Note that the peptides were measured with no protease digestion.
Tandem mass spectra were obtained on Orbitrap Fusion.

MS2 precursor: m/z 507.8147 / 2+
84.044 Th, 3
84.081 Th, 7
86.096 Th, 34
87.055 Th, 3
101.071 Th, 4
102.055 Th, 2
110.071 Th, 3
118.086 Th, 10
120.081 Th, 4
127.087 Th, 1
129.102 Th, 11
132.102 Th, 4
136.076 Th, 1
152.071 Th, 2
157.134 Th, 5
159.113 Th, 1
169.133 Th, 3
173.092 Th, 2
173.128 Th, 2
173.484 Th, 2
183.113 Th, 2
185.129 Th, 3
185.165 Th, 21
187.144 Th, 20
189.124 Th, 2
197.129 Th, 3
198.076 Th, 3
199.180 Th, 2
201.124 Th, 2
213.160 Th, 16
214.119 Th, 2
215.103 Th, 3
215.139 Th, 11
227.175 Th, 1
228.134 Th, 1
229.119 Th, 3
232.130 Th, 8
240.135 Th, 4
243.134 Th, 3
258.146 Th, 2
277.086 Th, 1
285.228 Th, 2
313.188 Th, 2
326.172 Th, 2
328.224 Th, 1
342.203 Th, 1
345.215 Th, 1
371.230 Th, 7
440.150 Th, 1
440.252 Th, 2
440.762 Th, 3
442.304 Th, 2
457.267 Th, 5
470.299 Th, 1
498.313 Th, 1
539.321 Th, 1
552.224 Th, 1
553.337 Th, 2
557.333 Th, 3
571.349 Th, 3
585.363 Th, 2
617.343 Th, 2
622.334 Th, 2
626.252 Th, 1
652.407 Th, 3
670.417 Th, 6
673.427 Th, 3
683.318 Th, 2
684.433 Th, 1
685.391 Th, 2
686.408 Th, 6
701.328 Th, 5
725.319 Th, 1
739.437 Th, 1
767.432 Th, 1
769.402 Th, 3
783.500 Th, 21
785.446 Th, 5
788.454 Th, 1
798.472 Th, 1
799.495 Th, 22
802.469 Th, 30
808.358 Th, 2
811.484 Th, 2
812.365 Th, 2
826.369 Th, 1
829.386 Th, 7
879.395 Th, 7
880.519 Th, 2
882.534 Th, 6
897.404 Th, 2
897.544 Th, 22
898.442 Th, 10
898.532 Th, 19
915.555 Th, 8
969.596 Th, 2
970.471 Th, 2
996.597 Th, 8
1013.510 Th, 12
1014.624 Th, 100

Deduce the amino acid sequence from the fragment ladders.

Charge 2+ and m/z 507.8147 put the neutral mass of the precursor at 1013.615 Da.

y ladder as read from the C-terminus, with water plus a proton (19.018) as the base:
y1 118.086: +99.068 = V
y2 232.130: +114.044 = N
y3 345.215: +113.085 = L/I
y(n) 673.427: +328.212 = a stretch that the mass alone does not identify
y(n) 802.469: +129.042 = E
y(n) 915.555: +113.086 = L/I
Taking the last y ion from MH+ leaves 99.07 = V

Starting from a proton (1.007), the b series reads from the N-terminus:
b2 213.160: +212.153 = tentatively L/I + V, order unknown
b3 342.203: +129.043 = E
b4 470.299: +128.096 = K
b5 557.333: +87.034 = S
b6 670.417: +113.084 = L/I
b7 783.500: +113.083 = L/I
b8 897.544: +114.044 = N
The whole peptide (MH+ - H2O) lies 99.07 above the last b ion, matching V

VLEKSLLNV is the matched peptide, and its calculated mass is 1013.612 Da. The steps do not tell L from I, so the letters chosen there are not shown by the ladders.

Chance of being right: 99%
Interpreted peaks:
m/z 118.086: y1
m/z 232.130: y2
m/z 345.215: y3
m/z 673.427: y6
m/z 802.469: y7
m/z 915.555: y8
m/z 213.160: b2
m/z 342.203: b3
m/z 470.299: b4
m/z 557.333: b5
m/z 670.417: b6
m/z 783.500: b7
m/z 897.544: b8
m/z 214.119: y2-H2O
m/z 215.103: y2-NH3
m/z 785.446: y7-NH3
m/z 898.532: y8-NH3
m/z 539.321: b5-H2O
m/z 652.407: b6-H2O
m/z 880.519: b8-NH3
m/z 440.762: b8-NH3 2+
m/z 185.165: a2
m/z 442.304: a4
m/z 1014.624: parent
m/z 371.230: internal LEK
m/z 84.044: imm(E-H2O)
m/z 84.081: imm(K-NH3)
m/z 86.096: imm(L/I)
m/z 87.055: imm(N)
m/z 102.055: imm(E)
Likely also present: TLLTKPVEI, 2+, precursor 507.32. Ions: y1 132.102, b2 215.139, b3 328.224, y4 457.267, y5 585.363, y6 686.408, y7 799.495, b8 882.534